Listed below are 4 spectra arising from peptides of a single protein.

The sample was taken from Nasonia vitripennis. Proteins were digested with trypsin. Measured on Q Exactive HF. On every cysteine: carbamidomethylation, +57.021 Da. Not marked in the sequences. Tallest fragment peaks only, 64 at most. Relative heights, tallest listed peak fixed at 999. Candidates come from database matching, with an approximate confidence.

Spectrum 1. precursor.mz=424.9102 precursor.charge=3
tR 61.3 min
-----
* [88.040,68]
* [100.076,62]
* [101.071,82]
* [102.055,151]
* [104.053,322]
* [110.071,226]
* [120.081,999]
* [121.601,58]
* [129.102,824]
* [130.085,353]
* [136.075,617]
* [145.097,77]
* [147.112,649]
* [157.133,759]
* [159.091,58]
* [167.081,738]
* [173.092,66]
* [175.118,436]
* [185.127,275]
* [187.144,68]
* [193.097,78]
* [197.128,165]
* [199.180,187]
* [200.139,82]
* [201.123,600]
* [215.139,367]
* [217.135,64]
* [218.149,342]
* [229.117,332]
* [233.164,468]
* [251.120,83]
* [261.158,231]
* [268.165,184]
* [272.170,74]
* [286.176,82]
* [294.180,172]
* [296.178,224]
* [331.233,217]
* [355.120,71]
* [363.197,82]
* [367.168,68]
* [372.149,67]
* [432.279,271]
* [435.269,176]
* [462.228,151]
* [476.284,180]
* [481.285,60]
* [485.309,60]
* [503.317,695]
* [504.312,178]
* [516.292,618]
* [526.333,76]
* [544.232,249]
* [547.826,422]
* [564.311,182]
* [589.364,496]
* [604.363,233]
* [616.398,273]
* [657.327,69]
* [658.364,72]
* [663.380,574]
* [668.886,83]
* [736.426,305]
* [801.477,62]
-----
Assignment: ATQQDLLATIAK
Confidence: 0.99
Next best: none in contention
Marked peaks: imm D (88.040), imm Q (101.071), y1-H2O (129.102), y1-NH3 (130.085), a2 (145.097), y1 (147.112), b2 (173.092), y2-H2O (200.139), y2-NH3 (201.123), y2 (218.149), LAT-H2O internal (268.165), LAT internal (286.176), y3 (331.233), QQD internal (372.149), y4 (432.279), y5-H2O (485.309), y5 (503.317), b5 (544.232), y6 (616.398)

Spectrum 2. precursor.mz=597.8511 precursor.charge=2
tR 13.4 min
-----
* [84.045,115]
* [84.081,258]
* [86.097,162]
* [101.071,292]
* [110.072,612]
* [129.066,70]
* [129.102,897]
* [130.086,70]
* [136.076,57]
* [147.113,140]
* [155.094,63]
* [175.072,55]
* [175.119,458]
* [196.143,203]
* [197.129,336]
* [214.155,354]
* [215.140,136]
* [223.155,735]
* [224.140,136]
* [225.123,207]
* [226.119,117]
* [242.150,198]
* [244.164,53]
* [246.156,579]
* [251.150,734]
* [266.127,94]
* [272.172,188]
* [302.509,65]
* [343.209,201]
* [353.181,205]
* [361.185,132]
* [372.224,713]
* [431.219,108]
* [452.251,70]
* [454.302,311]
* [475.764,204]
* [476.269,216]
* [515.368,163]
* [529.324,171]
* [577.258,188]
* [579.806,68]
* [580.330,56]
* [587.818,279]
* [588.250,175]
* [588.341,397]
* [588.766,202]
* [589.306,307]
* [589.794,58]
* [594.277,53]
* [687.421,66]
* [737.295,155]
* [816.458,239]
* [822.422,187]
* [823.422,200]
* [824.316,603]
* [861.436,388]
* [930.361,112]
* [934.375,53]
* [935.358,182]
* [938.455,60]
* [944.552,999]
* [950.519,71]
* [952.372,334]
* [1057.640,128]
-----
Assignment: HIKEGDIVKR
Confidence: 0.99
Next best: none in contention
Marked peaks: imm E-H2O (84.045), imm K-NH3 (84.081), imm L/I (86.097), imm H (110.072), y1 (175.119), a2 (223.155), b2 (251.150), y4 (515.368), y9²⁺ (529.324), y6 (687.421), y7 (816.458), y8 (944.552), y9 (1057.640)

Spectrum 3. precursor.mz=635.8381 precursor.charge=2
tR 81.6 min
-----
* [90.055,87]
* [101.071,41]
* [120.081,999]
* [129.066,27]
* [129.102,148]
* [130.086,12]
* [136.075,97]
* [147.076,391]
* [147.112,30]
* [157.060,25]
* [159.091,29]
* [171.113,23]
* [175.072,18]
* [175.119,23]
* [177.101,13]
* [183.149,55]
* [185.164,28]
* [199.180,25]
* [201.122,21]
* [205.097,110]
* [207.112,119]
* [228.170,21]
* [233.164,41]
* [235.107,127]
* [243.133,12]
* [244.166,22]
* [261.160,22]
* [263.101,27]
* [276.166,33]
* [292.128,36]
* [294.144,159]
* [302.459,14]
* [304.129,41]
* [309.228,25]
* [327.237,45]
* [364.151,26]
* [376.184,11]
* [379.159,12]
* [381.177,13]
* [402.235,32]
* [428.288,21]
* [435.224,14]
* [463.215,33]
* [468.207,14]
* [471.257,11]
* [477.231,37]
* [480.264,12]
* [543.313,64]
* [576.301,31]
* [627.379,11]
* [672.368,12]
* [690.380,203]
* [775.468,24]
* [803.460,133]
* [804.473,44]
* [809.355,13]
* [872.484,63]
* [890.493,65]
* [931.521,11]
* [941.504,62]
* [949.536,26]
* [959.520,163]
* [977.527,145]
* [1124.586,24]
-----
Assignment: KVVTDFLSSFGA
Confidence: 0.99
Next best: none in contention
Marked peaks: y1 (90.055), imm F (120.081), y2-H2O (129.066), y2 (147.076), SS-H2O internal (157.060), SS internal (175.072), FG-CO internal (177.101), VT internal (201.122), FG internal (205.097), SF-CO internal (207.112), b2 (228.170), FL-CO internal (233.164), SF internal (235.107), FL internal (261.160), DF internal (263.101), SFG internal (292.128), y3 (294.144), b3-H2O (309.228), b3 (327.237), TDF internal (364.151), DFL internal (376.184), SSFG internal (379.159), y4 (381.177), b7²⁺ (402.235), b4 (428.288), FLSS internal (435.224), VTDF internal (463.215), y5 (468.207), TDFL internal (477.231), b9-H2O²⁺ (480.264), b5 (543.313), b6-H2O (672.368), b6 (690.380), a7 (775.468), b7 (803.460), b8-H2O (872.484), b8 (890.493), a9 (949.536), b9-H2O (959.520), b9 (977.527), b10 (1124.586)

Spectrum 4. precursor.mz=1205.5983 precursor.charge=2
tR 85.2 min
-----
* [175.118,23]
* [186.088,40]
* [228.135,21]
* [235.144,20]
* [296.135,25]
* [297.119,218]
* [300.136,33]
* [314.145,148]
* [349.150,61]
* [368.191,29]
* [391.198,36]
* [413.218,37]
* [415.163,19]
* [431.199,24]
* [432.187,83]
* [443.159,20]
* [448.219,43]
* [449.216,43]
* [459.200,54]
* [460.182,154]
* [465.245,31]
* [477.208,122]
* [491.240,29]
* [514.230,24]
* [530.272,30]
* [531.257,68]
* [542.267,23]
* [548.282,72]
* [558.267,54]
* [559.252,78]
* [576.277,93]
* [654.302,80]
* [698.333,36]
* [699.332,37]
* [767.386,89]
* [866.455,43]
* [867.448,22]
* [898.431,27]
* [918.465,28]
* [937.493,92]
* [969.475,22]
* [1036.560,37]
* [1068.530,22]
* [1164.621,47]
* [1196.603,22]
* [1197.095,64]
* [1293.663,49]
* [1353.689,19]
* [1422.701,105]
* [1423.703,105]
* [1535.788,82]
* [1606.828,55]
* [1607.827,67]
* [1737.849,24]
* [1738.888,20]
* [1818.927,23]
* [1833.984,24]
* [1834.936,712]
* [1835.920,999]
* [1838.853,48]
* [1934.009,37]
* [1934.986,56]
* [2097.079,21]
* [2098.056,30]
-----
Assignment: QGQYVPMAIEEQVAVIYCGVR
Confidence: 0.99
Next best: none in contention
Marked peaks: y1 (175.118), b2 (186.088), QV internal (228.135), b3-H2O (296.135), b3-NH3 (297.119), PMA internal (300.136), b3 (314.145), GQY internal (349.150), QYV internal (391.198), PMAI internal (413.218), GQYV internal (448.219), a4 (449.216), b4-H2O (459.200), b4-NH3 (460.182), b4 (477.208), y4 (491.240), PMAIE internal (542.267), a5 (548.282), b5-H2O (558.267), b5-NH3 (559.252), b5 (576.277), y5 (654.302), y6 (767.386), y7 (866.455), y8 (937.493), y9 (1036.560), y10 (1164.621), prec-H2O²⁺ (1196.603), prec-NH3²⁺ (1197.095), y11 (1293.663), y12 (1422.701), y12 M+1 (1423.703), y13 (1535.788), y14 (1606.828), y14 M+1 (1607.827), y15 (1737.849), b16-H2O (1738.888), y16 (1834.936)

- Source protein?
  ATP synthase subunit alpha (100118763, A0A7M6UW39).

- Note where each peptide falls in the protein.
  HIKEGDIVKR (117-126), QGQYVPMAIEEQVAVIYCGVR (466-486), ATQQDLLATIAK (510-521), KVVTDFLSSFGA (535-546).

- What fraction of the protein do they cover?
  10% (55 of 546 residues).